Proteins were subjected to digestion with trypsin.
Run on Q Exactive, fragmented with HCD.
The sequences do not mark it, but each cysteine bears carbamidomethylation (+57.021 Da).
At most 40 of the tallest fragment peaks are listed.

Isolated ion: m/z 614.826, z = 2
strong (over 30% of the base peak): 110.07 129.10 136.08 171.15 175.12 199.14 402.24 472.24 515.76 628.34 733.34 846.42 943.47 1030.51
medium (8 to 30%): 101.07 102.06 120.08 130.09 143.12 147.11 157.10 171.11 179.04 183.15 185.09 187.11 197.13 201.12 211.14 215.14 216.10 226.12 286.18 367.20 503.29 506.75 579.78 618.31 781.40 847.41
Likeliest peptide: VVSPIDDTPASK (prob. 0.99)
Mods: none
Molecular formula: C53H89N13O20
Calculated mass: 1227.6347 Da
Intensity explained: 69%
Bond coverage: 8 of 11
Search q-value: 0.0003
Order not shown by the fragments: P9-S11
Ion assignments:
* 129.10 = y(1)-H2O
* 130.09 = y(1)-NH3
* 147.11 = y(1)
* 157.10 = int SP-CO
* 171.15 = a(2)
* 183.15 = int PI-CO
* 185.09 = int SP
* 187.11 = int VS
* 199.14 = b(2)
* 211.14 = int PI
* 286.18 = b(3)
* 402.24 = y(4)
* 472.24 = y(9)²⁺
* 503.29 = y(5)
* 506.75 = y(10)-H2O²⁺
* 515.76 = y(10)²⁺
* 618.31 = y(6)
* 733.34 = y(7)
* 846.42 = y(8)
* 943.47 = y(9)
* 1030.51 = y(10)